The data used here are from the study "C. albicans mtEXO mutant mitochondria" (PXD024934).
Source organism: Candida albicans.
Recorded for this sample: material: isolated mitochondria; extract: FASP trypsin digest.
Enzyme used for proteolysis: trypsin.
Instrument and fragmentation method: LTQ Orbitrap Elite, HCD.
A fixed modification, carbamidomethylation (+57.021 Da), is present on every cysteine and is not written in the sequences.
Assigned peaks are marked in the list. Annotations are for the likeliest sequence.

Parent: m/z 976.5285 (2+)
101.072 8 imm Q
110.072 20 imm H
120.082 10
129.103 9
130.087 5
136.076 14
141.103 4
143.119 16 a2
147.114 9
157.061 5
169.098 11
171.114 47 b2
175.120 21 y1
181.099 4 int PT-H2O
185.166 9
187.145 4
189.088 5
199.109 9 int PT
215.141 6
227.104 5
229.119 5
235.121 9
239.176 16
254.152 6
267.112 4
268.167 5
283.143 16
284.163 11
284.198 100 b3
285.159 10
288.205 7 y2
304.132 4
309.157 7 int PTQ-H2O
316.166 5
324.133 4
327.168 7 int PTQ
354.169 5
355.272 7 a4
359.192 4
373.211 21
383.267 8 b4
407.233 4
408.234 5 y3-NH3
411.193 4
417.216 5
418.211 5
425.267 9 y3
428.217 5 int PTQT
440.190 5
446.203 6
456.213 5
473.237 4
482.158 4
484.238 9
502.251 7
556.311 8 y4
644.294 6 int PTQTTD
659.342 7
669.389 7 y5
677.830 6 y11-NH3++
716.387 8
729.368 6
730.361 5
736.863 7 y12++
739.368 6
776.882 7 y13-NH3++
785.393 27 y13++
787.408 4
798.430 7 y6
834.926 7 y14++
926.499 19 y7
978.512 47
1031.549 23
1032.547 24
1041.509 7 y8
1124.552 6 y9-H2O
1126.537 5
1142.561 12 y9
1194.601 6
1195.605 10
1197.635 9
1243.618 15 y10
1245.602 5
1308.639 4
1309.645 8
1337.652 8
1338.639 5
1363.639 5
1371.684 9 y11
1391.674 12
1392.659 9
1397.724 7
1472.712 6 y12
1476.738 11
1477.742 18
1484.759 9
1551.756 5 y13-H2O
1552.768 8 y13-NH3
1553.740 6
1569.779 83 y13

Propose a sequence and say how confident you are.
* GLLVPTQTTDQELMHLR | 90%
Probable second peptide in the scan: STLGNPANYPFATIEPEK/2 at m/z 974.99, with y1 147.11, b2 189.09, b4 359.19, y3 373.21, b5 473.24, y4 502.25, y6 716.39, y9 1031.55, y13 1476.74